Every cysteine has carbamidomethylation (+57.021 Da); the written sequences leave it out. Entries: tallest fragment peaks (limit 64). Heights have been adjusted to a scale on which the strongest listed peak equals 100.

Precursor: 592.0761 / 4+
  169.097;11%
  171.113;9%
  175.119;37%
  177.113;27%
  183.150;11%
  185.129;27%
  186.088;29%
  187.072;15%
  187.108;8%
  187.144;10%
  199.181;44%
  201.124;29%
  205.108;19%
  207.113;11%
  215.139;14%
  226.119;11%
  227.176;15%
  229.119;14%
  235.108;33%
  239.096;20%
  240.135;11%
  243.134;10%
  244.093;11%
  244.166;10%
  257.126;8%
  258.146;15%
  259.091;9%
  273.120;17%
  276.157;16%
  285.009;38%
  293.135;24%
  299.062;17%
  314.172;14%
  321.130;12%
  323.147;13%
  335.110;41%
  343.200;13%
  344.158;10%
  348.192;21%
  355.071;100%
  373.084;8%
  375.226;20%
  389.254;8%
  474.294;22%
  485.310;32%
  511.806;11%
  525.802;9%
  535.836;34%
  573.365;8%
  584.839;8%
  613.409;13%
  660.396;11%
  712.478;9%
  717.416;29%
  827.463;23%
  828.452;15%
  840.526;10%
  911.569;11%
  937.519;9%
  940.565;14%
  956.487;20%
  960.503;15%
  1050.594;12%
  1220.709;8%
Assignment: ALEEPIRQIVANAGGEGSVVVEK (secure, 99%)
Theoretical neutral mass: 2364.2649 Da; Precursor error: +4.4 ppm; Intensity explained: 20%; Protein: Chaperonin GroEL (groEL, A0A0K2G9S5); Residues: 444-466; Species: Nitrospira moscoviensis; Precursor neutral mass: 2364.275 Da; Order taken from the database: A1-L2, E4-Q8, V10-A11, N12-A13, G14-E16, E22-K23
Peak assignments: 276.16 y(2) | 375.23 y(3) | 474.29 y(4) | 573.37 y(5) | 660.40 y(6) | 717.42 y(7) | 960.50 y(10) | 185.13 b(2) | 314.17 b(3) | 937.52 b(8) | 1050.59 b(9) | 525.80 b(9)^2+ | 1220.71 b(11) | 258.15 y(2)-18 | 828.45 y(8)-18

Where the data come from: organism=Nitrospira moscoviensis. Experimental condition: strain: M-1; genome: NZ_CP011801.1; material: cells; medium: NOB mineral salts medium with nitrite; setting: membrane bioreactor, steady state; extract: membrane protein fraction (DDM solubilised). Proteolysis was carried out with trypsin. Acquisition was done on Q Exactive.